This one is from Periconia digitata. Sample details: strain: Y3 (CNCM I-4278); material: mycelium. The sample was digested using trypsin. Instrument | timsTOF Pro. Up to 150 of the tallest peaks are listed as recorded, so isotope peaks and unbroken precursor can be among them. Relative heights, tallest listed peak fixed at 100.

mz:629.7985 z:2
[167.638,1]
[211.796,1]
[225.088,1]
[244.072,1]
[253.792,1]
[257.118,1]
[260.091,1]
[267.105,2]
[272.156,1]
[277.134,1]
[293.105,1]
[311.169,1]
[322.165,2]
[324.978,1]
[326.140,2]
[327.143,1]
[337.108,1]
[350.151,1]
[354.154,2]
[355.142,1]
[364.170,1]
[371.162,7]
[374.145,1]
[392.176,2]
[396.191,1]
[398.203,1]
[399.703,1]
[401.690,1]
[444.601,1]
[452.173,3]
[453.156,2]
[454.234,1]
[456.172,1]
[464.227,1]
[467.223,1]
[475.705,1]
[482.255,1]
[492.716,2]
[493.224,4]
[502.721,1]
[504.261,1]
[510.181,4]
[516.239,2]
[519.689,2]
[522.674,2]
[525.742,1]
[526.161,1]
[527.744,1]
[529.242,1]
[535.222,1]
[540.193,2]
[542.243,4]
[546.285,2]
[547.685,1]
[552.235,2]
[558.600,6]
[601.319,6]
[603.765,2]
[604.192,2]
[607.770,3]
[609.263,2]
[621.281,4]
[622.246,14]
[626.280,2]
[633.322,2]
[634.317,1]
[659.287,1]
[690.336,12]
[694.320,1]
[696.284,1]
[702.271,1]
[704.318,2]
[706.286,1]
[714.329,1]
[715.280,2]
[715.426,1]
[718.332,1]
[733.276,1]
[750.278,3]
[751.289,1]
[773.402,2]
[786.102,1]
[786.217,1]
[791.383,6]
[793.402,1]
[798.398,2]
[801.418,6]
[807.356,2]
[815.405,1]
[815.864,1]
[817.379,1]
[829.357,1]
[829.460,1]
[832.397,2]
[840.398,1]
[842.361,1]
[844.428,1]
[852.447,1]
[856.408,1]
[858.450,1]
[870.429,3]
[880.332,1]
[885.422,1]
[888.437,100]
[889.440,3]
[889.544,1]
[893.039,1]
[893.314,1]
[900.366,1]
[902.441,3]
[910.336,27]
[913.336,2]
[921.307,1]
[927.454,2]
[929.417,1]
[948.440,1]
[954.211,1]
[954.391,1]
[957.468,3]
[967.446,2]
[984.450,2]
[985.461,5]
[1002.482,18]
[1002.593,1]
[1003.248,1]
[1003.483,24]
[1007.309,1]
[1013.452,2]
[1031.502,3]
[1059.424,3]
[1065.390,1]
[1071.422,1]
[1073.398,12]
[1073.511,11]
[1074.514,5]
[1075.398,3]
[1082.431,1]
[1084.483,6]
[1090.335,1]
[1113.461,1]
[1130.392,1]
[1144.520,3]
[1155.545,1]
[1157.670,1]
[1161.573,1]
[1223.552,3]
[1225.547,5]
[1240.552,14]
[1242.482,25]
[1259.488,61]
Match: NAANPTGSEELR
Confidence: 0.99
Monoisotopic mass: 1257.5949 Da
Error: -9.9 ppm
Intensity explained: 35%
Bond coverage: 9 of 11
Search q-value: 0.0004
Protein: Peptide hydrolase (PDIGIT_LOCUS10627, A0A9W4UK89)
Species: Periconia digitata
Peptide ends: one end was not made by the enzyme
Interpreted peaks: b3+ at 257.118 | b4+ at 371.162 | y7++ at 396.191 | y9-NH3++ at 493.224 | y4+ at 546.285 | b6-NH3+ at 552.235 | b7-NH3+ at 609.263 | parent-NH3++ at 621.281 | b7+ at 626.280 | y5+ at 633.322 | y6+ at 690.336 | b8-NH3+ at 696.284 | y7+ at 791.383 | b9+ at 842.361 | y8-H2O+ at 870.429 | y8+ at 888.437 | y8+ isotope at 889.440 | y9-NH3+ at 985.461 | y9+ at 1002.482 | y10+ at 1073.511 | y10+ isotope at 1074.514 | b11+ at 1084.483